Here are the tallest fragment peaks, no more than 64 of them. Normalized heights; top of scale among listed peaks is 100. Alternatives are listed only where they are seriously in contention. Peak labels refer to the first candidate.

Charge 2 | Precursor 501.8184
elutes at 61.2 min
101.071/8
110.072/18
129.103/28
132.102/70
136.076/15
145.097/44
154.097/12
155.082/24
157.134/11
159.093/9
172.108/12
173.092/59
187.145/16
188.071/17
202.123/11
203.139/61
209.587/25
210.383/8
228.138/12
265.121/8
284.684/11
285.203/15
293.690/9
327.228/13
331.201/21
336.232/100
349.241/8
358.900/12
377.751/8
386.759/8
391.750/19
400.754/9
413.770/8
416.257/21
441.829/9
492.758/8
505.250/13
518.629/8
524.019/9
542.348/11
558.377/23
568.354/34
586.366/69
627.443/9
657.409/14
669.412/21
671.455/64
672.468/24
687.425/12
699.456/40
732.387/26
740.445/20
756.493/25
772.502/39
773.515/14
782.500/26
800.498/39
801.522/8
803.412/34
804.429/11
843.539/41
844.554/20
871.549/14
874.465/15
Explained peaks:
* 132.102 = y1 +L
* 203.139 = y2 +A
* 285.203 = b2 +KR
* 586.366 = b5 +IST
* 293.690 = b5++
* 699.456 = b6 +I
* 800.498 = b7 +T
* 400.754 = b7++
* 871.549 = b8 +A
* 568.354 = b5-H2O
* 284.684 = b5-H2O++
* 782.500 = b7-H2O
* 391.750 = b7-H2O++
* 671.455 = a6
* 772.502 = a7
* 843.539 = a8
Proposed peptide: KRISTITAL, near certain, 99%
PTMs: none | Calculated monoisotopic mass: 1001.6233 Da | Bonds covered: 5 of 8 | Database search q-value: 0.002 | Protein match: Remodeling and spacing factor 1 (RSF1, Q96T23) | Measured neutral mass: 1001.622 Da

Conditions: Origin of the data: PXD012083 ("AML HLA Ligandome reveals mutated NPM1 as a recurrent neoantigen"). The biological material was derived from Homo sapiens. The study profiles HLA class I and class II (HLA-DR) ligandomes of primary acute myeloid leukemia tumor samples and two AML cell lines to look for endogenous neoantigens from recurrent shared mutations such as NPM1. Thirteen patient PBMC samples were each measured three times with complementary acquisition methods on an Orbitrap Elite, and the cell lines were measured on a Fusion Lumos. The spectra come from peptides that were not subjected to protease digestion. The experiment used HCD for fragmentation.